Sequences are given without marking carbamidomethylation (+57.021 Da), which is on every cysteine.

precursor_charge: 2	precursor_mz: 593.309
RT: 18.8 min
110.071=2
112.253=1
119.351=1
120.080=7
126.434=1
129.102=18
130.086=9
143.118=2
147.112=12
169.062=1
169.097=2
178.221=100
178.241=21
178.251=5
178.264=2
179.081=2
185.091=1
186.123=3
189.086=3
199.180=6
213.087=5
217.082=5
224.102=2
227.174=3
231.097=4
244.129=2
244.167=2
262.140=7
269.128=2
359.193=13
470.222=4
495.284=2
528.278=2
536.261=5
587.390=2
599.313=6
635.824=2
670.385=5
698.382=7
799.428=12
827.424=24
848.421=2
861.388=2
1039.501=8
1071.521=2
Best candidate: ERIEAVEPDK (99%)
Modified residues: none | Formula: C50H84N14O19 | Explained intensity: 39% | Cleavages seen: 6 of 9 | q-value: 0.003 | Order taken from the database: E1-E4
Labelled peaks: 147.112 is y1 | 262.140 is y2 | 359.193 is y3 | 528.278 is b4 | 599.313 is b5 | 698.382 is b6 | 827.424 is b7 | 1039.501 is b9 | 129.102 is y1-H2O | 130.086 is y1-NH3 | 244.129 is y2-H2O | 470.222 is y4-H2O | 670.385 is a6 | 799.428 is a7

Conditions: Source species: Arabidopsis thaliana. Conditions of this sample: strain: Col-0; method: IP-MS, 140 min gradient, Orbitrap. Peptides were generated by digestion with trypsin. Peptides were fragmented with HCD.